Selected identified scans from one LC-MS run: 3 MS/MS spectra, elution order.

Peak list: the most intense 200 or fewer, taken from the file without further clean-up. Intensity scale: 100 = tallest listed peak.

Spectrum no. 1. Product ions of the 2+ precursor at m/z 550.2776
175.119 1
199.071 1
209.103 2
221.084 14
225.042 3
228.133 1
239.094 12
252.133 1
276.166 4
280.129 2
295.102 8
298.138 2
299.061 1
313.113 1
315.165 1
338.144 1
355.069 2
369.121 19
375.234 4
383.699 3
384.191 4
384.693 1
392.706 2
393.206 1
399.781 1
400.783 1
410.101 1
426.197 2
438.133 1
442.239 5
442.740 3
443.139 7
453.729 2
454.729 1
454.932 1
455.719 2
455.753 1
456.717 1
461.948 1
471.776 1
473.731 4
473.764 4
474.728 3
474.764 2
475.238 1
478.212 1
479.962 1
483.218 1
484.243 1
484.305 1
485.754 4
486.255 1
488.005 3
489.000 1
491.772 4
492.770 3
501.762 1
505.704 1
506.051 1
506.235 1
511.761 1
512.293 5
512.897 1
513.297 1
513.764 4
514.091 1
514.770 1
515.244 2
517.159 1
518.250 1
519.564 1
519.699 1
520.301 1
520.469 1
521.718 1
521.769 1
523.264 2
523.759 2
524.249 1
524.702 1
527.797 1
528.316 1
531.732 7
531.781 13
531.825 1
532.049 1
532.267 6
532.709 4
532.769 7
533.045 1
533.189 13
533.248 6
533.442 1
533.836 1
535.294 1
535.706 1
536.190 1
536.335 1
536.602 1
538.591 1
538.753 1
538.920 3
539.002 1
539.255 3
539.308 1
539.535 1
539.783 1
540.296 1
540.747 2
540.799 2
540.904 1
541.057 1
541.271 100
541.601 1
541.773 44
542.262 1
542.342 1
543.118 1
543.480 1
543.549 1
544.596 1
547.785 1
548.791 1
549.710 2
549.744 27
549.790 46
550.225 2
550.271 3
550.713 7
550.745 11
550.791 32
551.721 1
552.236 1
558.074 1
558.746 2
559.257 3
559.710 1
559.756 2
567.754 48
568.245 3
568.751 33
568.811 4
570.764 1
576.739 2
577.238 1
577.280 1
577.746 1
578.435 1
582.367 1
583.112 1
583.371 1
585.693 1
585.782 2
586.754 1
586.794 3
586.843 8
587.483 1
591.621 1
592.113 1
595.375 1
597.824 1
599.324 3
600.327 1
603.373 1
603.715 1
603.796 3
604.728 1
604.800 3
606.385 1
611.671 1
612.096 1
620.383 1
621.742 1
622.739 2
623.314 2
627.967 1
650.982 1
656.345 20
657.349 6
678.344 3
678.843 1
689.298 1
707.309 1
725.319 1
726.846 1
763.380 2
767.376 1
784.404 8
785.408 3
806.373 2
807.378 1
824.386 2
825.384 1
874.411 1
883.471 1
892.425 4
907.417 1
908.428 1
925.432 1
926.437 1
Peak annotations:
175.119: y1
199.071: b2-H2O
276.166: y2
298.138: b3-H2O
315.165: int(SVQ)
375.234: y3
383.699: y7-H2O++
384.191: y7-NH3++
384.693: y7-NH3++ M+1
392.706: y7++
393.206: y7++ M+1
426.197: b4-H2O
442.239: y8++
442.740: y8++ M+1
483.218: b5-H2O
485.754: y9++
486.255: y9++ M+1
512.293: y4
513.297: y4 M+1
541.271: parent-H2O++
541.773: parent-H2O++ M+1
599.324: y5
600.327: y5 M+1
656.345: y6
657.349: y6 M+1
707.309: b7-H2O
725.319: b7
767.376: y7-NH3
784.404: y7
785.408: y7 M+1
806.373: b8-H2O
807.378: b8-H2O M+1
824.386: b8
825.384: b8 M+1
883.471: y8
907.417: b9-H2O
908.428: b9-H2O M+1
925.432: b9
926.437: b9 M+1
Proposed peptide: ESVQGSHVTR, near certain
Formula: C44H74N16O17 | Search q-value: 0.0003 | Stretches of unproven order: none

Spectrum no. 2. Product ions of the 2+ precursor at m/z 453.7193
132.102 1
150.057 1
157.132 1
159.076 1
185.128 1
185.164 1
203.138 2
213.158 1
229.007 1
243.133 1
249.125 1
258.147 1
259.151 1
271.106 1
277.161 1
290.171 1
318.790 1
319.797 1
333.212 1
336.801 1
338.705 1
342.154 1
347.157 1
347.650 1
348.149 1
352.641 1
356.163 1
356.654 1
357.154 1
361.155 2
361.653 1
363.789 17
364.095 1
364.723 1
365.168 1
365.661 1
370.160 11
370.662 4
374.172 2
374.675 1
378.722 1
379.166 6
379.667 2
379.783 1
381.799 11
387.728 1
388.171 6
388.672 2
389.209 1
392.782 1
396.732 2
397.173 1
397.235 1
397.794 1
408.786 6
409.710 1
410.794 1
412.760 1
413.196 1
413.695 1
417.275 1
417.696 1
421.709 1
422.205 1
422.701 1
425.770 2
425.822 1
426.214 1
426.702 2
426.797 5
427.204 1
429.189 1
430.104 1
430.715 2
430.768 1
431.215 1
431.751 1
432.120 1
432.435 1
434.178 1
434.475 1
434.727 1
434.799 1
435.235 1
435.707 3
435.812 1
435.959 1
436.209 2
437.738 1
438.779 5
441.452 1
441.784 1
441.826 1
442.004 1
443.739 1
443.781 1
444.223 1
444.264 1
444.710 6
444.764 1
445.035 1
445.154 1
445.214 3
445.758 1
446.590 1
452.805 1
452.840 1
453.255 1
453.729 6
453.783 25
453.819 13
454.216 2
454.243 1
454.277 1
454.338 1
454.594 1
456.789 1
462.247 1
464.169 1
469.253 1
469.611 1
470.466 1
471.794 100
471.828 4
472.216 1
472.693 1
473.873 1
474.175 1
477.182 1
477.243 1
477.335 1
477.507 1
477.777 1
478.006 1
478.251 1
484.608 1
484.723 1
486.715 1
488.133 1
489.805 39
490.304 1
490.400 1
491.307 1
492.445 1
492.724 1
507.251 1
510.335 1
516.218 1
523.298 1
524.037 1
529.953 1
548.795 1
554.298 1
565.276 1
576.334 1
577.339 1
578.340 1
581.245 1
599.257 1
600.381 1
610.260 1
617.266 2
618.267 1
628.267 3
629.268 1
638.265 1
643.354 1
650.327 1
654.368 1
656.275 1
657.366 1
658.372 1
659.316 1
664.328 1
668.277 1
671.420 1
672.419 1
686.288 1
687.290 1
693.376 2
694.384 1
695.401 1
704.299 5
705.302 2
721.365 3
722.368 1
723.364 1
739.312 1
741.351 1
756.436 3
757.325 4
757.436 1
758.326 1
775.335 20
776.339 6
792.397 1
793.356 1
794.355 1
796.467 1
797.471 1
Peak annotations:
132.102: y1
203.138: y2
290.171: y3
342.154: b3
379.166: b8-H2O++
379.667: b8-H2O++ M+1
388.171: b8++
388.672: b8++ M+1
429.189: b4
444.710: parent-H2O++
516.218: b5
565.276: y6
599.257: b6-H2O
617.266: b6
618.267: b6 M+1
686.288: b7-H2O
687.290: b7-H2O M+1
704.299: b7
705.302: b7 M+1
741.351: y8-H2O
757.325: b8-H2O
758.326: b8-H2O M+1
775.335: b8
776.339: b8 M+1
Proposed peptide: FGHSSTSAL, very likely
Formula: C39H59N11O14 | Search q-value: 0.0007 | Stretches of unproven order: F1-H3
Probable co-eluting peptide: IAASRSAVM (2+, m/z 453.25): y1 150.057, b2 185.128, y2 249.125, y6 650.327, b7 657.366, y7 721.365, b8 756.436, y8 792.397

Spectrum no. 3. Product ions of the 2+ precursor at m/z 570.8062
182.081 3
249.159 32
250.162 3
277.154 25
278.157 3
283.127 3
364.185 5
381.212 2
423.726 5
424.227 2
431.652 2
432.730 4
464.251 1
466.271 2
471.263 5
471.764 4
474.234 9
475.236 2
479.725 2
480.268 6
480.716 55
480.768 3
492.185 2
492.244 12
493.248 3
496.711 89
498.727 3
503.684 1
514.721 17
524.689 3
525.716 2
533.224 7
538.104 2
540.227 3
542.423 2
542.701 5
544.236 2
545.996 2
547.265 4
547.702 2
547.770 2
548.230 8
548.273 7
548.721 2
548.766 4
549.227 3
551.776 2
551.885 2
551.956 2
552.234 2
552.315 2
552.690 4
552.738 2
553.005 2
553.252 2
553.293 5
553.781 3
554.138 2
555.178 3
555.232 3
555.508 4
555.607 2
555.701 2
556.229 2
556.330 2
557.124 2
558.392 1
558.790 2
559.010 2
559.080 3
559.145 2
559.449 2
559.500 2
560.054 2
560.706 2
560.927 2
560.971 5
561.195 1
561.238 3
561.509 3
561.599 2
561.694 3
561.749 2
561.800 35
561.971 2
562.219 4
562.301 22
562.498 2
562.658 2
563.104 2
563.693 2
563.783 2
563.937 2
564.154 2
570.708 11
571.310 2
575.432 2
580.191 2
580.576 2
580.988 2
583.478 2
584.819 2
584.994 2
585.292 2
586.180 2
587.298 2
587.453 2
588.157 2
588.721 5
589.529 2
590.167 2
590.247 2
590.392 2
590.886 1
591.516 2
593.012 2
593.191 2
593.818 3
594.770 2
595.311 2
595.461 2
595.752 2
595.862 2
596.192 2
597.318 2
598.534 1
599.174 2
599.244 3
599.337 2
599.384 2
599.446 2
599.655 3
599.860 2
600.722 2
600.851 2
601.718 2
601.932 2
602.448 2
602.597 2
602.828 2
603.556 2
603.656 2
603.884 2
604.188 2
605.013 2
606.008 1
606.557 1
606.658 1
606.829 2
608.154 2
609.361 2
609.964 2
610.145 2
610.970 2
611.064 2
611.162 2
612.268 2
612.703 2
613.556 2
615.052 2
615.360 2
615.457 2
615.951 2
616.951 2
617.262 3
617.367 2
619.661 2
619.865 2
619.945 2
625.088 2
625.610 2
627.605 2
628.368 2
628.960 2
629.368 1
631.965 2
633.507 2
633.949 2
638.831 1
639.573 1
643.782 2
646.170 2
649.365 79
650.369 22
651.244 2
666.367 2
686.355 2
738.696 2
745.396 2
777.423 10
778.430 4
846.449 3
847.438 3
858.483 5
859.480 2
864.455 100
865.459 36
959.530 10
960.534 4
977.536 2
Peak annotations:
182.081: y1
249.159: a2
250.162: a2 M+1
277.154: b2
278.157: b2 M+1
283.127: y2
364.185: b3
423.726: y7-H2O++
424.227: y7-H2O++ M+1
432.730: y7++
464.251: a4
471.263: b8-H2O++
471.764: b8-H2O++ M+1
474.234: b4-H2O
475.236: b4-H2O M+1
480.268: b8++
480.768: b8++ M+1
492.244: b4
493.248: b4 M+1
552.315: y4
561.800: parent-H2O++
562.301: parent-H2O++ M+1
649.365: y5
650.369: y5 M+1
745.396: b6
777.423: y6
778.430: y6 M+1
846.449: y7-H2O
858.483: b7
859.480: b7 M+1
864.455: y7
865.459: y7 M+1
959.530: b8
960.534: b8 M+1
977.536: y8
Proposed peptide: YLSQPRLTY, near certain
Formula: C53H81N13O15 | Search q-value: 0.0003 | Stretches of unproven order: none

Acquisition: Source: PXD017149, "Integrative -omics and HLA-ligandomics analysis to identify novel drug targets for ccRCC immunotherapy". Derived from Homo sapiens. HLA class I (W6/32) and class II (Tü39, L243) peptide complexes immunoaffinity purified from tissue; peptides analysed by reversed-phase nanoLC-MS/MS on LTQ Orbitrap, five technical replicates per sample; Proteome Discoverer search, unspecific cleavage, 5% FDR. Conditions of this sample: material: tumor tissue; clinical group: clear cell renal cell carcinoma; extract: HLA class I peptides (W6/32 immunoprecipitation). The peptides were analyzed without enzymatic digestion. These are CID spectra acquired on LTQ Orbitrap.